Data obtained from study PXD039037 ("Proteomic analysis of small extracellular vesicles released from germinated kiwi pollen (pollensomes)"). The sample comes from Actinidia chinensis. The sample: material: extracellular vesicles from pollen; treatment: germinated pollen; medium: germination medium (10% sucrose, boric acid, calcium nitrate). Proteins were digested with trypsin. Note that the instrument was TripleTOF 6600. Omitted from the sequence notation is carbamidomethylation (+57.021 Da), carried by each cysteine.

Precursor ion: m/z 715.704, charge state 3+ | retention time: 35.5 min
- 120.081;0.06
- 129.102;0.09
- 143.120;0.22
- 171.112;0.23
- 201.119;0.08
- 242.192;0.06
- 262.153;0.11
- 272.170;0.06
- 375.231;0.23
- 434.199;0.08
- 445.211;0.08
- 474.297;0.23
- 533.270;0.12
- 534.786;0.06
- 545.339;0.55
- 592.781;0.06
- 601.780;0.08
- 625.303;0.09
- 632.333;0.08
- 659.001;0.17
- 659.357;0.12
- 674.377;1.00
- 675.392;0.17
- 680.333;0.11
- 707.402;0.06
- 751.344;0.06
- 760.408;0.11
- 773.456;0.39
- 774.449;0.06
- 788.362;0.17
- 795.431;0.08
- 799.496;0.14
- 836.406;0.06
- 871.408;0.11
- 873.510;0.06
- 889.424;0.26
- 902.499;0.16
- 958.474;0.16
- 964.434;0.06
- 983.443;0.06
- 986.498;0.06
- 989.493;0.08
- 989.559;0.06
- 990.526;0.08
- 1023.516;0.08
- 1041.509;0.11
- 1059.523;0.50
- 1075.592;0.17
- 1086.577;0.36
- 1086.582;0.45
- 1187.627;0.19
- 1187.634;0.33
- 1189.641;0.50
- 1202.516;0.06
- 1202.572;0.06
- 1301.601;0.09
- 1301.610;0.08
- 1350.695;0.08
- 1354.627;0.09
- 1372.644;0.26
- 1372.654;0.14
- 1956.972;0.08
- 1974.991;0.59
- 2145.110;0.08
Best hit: VAPNYHLYTPSEVEAVISR
Confidence: 0.99
Also possible: nothing close
Modified residues: none
Calculated mass: 2144.0902 Da
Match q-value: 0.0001
Protein: Proteasome subunit alpha type (CEY00_Acc22361, A0A2R6PT36)
Location: 218-236
Protein's organism: Actinidia chinensis
Observed mass: 2144.090 Da
Fragment assignments: 143.120 (a2), 171.112 (b2), 262.153 (y2), 375.231 (y3), 474.297 (y4), 534.786 (y10-H2O++), 545.339 (y5), 659.001 (y17+++), 674.377 (y6), 773.456 (y7), 836.406 (b15++), 902.499 (y8), 958.474 (b8), 1023.516 (y18++), 1041.509 (b9-H2O), 1059.523 (b9), 1086.577 (y10), 1187.627 (y11), 1350.695 (y12), 1354.627 (b12-H2O), 1372.654 (b12), 1956.972 (y17-H2O), 1974.991 (y17)